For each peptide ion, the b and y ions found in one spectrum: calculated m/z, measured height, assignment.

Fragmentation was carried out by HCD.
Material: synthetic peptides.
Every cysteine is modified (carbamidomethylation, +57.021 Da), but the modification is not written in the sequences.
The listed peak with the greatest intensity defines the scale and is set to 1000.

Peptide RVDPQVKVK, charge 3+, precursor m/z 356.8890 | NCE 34
```text
1) [147.11]=132 y1
2) [186.11]=4 b3^2
3) [246.18]=148 y2
4) [256.18]=119 b2
5) [349.73]=36 y6^2
6) [371.20]=1000 b3
7) [374.28]=73 y3
8) [461.78]=7 b8^2
9) [468.26]=62 b4
10) [473.34]=78 y4
11) [596.32]=90 b5
12) [601.40]=28 y5
13) [695.38]=23 b6
```

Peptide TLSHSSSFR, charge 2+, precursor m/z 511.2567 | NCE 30
```text
1) [175.12]=1000 y1
2) [215.14]=376 b2
3) [302.17]=41 b3
4) [360.67]=637 y6^2
5) [404.19]=987 y7^2
6) [439.23]=132 b4
7) [460.73]=142 y8^2
8) [496.25]=271 y4
9) [583.28]=964 y5
10) [720.34]=320 y6
11) [807.37]=885 y7
12) [847.39]=486 b8
```

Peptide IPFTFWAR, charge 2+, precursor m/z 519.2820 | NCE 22
```text
1) [175.12]=7 y1
2) [211.14]=76 b2
3) [246.16]=6 y2
4) [290.16]=1 y4^2
5) [340.68]=1 y5^2
6) [358.21]=23 b3
7) [414.21]=35 y6^2
8) [432.24]=19 y3
9) [459.26]=14 b4
10) [462.74]=1000 y7^2
11) [579.30]=45 y4
12) [606.33]=4 b5
13) [680.35]=75 y5
14) [827.42]=131 y6
15) [863.45]=2 b7
16) [924.47]=79 y7
```

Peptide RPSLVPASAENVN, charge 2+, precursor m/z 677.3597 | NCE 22
```text
1) [133.06]=56 y1
2) [232.13]=101 y2
3) [254.16]=14 b2
4) [341.19]=2 b3
5) [346.17]=45 y3
6) [361.22]=2 b7^2
7) [404.74]=5 b8^2
8) [440.26]=18 b9^2
9) [454.28]=21 b4
10) [475.21]=21 y4
11) [504.78]=146 b10^2
12) [546.25]=15 y5
13) [553.35]=485 b5
14) [561.80]=744 b11^2
15) [611.33]=1000 b12^2
16) [633.28]=15 y6
17) [650.40]=5 b6
18) [704.32]=2 y7
19) [721.44]=37 b7
20) [801.37]=160 y8
21) [808.47]=35 b8
22) [879.50]=46 b9
23) [900.44]=7 y9
24) [1008.55]=66 b10
25) [1100.56]=2 y11
26) [1122.59]=108 b11
27) [1221.66]=23 b12
```

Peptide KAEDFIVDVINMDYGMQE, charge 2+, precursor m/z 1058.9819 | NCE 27
```text
1) [148.06]=23 y1
2) [200.14]=20 b2
3) [276.12]=1000 y2
4) [329.18]=51 b3
5) [407.16]=254 y3
6) [444.21]=130 b4
7) [464.18]=245 y4
8) [509.27]=48 b9^2
9) [565.81]=44 b10^2
10) [591.28]=147 b5
11) [622.83]=47 b11^2
12) [627.24]=354 y5
13) [704.36]=530 b6
14) [742.27]=167 y6
15) [745.86]=46 b13^2
16) [803.43]=729 b7
17) [855.91]=86 b15^2
18) [873.31]=114 y7
19) [918.46]=399 b8
20) [987.35]=251 y8
21) [1017.53]=552 b9
22) [1100.44]=152 y9
23) [1130.61]=586 b10
24) [1244.65]=135 b11
25) [1375.69]=94 b12
26) [1490.72]=69 b13
```

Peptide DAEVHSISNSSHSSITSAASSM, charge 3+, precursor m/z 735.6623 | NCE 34
```text
1) [150.06]=1000 y1
2) [187.07]=185 b2
3) [237.09]=922 y2
4) [316.11]=406 b3
5) [324.12]=205 y3
6) [415.18]=91 b4
7) [552.24]=241 b5
8) [632.78]=151 b12^2
9) [639.27]=177 b6
10) [676.30]=174 b13^2
11) [719.81]=523 b14^2
12) [752.36]=139 b7
13) [767.36]=383 y8
14) [776.36]=330 b15^2
15) [826.88]=188 b16^2
16) [839.39]=153 b8
17) [870.40]=307 b17^2
18) [905.91]=94 b18^2
19) [941.42]=77 y10
20) [941.43]=77 b19^2
```

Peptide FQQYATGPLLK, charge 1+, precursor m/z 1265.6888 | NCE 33
```text
1) [147.11]=28 y1
2) [260.20]=236 y2
3) [276.13]=296 b2
4) [373.28]=29 y3
5) [404.19]=378 b3
6) [470.33]=732 y4
7) [527.36]=1000 y5
8) [567.26]=163 b4
9) [628.40]=854 y6
10) [638.29]=110 b5
11) [699.44]=461 y7
12) [739.34]=76 b6
13) [796.36]=96 b7
14) [862.50]=313 y8
15) [893.42]=19 b8
16) [990.56]=168 y9
17) [1006.50]=70 b9
18) [1118.62]=25 y10
19) [1119.58]=61 b10
```

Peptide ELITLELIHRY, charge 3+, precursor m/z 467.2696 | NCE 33
```text
1) [182.08]=299 y1
2) [243.13]=378 b2
3) [338.18]=150 y2
4) [457.27]=243 b4
5) [472.27]=486 y7^2
6) [475.24]=880 y3
7) [522.80]=586 y8^2
8) [579.34]=210 y9^2
9) [588.33]=1000 y4
10) [701.41]=697 y5
11) [830.45]=848 y6
12) [943.54]=431 y7
13) [1044.58]=233 y8
```